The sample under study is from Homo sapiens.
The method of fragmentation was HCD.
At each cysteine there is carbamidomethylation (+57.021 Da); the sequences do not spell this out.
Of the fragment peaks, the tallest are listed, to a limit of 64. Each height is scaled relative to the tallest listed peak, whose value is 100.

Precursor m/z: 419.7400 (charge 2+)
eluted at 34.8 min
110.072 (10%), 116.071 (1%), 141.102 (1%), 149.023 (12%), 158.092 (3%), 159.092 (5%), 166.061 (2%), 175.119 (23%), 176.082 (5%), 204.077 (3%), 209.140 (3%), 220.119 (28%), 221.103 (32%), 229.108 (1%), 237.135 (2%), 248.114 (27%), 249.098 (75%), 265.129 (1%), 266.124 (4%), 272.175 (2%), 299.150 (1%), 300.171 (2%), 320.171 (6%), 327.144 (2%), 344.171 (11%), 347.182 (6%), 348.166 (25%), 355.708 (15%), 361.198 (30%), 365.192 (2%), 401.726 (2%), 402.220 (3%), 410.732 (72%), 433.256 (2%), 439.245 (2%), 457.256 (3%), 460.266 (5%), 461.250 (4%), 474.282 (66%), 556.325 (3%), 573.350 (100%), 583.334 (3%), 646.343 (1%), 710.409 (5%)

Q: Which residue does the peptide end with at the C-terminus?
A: Residue: arginine (R).

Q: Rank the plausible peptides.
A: QHVLWR
How sure: highly likely, 90%

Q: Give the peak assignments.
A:
- 110.07: imm H
- 158.09: y1-NH3
- 159.09: imm W
- 175.12: y1
- 209.14: internal HV-CO
- 237.14: internal HV
- 248.11: b2-H2O
- 249.10: b2-NH3
- 266.12: b2
- 272.18: internal LW-CO
- 300.17: internal LW
- 344.17: y2-NH3
- 347.18: b3-H2O
- 348.17: b3-NH3
- 355.71: y5^2+
- 361.20: y2
- 365.19: b3
- 410.73: p-H2O^2+
- 457.26: y3-NH3
- 460.27: b4-H2O
- 461.25: b4-NH3
- 474.28: y3
- 556.33: y4-NH3
- 573.35: y4
- 646.34: b5-H2O
- 710.41: y5

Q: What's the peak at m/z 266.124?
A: The signal at m/z 266.124 corresponds to b2, namely the first 2 residues (QH), charge 1+.

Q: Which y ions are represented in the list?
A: y1, y2, y3, y4 and y5.